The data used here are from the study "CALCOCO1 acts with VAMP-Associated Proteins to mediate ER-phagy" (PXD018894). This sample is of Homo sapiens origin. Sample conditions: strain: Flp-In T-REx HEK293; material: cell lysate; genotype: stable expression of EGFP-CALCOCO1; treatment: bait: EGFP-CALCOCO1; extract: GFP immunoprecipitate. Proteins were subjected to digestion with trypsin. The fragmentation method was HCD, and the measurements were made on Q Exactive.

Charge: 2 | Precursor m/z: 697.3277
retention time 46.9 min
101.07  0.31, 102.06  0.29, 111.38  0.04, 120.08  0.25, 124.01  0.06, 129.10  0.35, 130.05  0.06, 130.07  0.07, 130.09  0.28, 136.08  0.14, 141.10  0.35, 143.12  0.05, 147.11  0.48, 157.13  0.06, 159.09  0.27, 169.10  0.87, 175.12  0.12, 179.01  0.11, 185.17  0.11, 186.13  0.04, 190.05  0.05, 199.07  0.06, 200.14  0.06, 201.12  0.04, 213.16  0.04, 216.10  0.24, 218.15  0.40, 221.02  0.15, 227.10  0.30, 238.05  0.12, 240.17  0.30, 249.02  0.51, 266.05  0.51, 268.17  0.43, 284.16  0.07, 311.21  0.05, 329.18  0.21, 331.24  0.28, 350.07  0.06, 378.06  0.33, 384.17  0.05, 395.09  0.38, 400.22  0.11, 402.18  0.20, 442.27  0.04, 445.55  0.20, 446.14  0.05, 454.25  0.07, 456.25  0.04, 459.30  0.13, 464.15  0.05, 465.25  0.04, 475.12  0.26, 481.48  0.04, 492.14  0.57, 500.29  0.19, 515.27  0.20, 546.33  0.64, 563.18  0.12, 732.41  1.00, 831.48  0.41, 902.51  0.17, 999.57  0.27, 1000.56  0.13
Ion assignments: [(147.11, "y1"), (218.15, "y2"), (331.24, "y3"), (459.30, "y4"), (546.33, "y5"), (732.41, "y6"), (831.48, "y7"), (902.51, "y8"), (999.57, "y9"), (500.29, "y9^2"), (266.05, "b2"), (395.09, "b3"), (492.14, "b4"), (563.18, "b5"), (129.10, "y1-H2O"), (130.09, "y1-NH3"), (200.14, "y2-H2O"), (201.12, "y2-NH3"), (442.27, "y4-NH3"), (249.02, "b2-NH3"), (378.06, "b3-NH3"), (475.12, "b4-NH3"), (124.01, "a1"), (238.05, "a2"), (464.15, "a4"), (141.10, "PA-CO internal"), (169.10, "PA internal"), (216.10, "SQ internal"), (227.10, "EP internal"), (268.17, "PAV internal"), (329.18, "SQL internal"), (384.17, "WSQ-H2O internal"), (400.22, "SQLA internal"), (402.18, "WSQ internal"), (454.25, "PAVW internal"), (515.27, "WSQL internal"), (101.07, "immonium Q"), (102.06, "immonium E"), (159.09, "immonium W")]
Peptide: C[+47.9847]NEPAVWSQLAK
Reliability: high, 85%
Modifications: trioxidation on C1
Molecular formula: C59H92N16O21S
Monoisotopic mass: 1392.6344 Da
Error: +4.6 ppm
Matched intensity: 83%
Protein's organism: Homo sapiens
Neutral mass: 1392.641 Da
Order taken from the database: C1-N2